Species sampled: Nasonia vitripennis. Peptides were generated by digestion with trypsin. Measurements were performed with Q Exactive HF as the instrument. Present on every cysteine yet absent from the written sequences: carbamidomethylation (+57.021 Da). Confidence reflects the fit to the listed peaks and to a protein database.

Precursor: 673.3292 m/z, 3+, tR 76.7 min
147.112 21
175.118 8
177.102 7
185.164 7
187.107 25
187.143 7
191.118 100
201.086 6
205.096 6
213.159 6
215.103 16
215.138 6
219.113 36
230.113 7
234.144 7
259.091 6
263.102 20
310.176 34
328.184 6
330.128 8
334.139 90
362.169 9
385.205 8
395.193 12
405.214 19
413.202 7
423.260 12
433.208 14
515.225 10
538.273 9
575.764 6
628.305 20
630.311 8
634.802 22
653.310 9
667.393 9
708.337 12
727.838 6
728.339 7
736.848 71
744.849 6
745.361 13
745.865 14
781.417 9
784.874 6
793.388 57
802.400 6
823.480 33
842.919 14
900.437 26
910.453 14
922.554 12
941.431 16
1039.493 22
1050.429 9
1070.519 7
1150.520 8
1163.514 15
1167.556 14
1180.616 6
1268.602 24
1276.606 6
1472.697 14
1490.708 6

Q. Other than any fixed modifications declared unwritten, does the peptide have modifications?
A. No.

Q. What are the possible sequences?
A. AFDVLGFTQEEKDDIYK (prob. 0.99)

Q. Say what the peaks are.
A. y1 147.112 | GF-CO internal 177.102 | VL-CO internal 185.164 | DV-CO internal 187.107 | a2 191.118 | GF internal 205.096 | VL internal 213.159 | DV internal 215.103 | b2 219.113 | TQ internal 230.113 | EE internal 259.091 | FD internal 263.102 | y2 310.176 | DVL internal 328.184 | b3 334.139 | FDV internal 362.169 | DVLG internal 385.205 | a4 405.214 | y3 423.260 | b4 433.208 | y9-NH3++ 575.764 | y10++ 634.802 | y5 653.310 | y11++ 708.337 | y12-H2O++ 727.838 | y12-NH3++ 728.339 | y12++ 736.848 | y13-NH3++ 784.874 | y13++ 793.388 | y14++ 842.919 | y15++ 900.437 | y7 910.453 | y8 1039.493 | y9-NH3 1150.520 | y9 1167.556 | y10 1268.602 | y12 1472.697

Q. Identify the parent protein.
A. Myosin heavy chain, muscle (A0A7M7PYU5), residues 335 to 351; number of other genes with the same peptide: 29.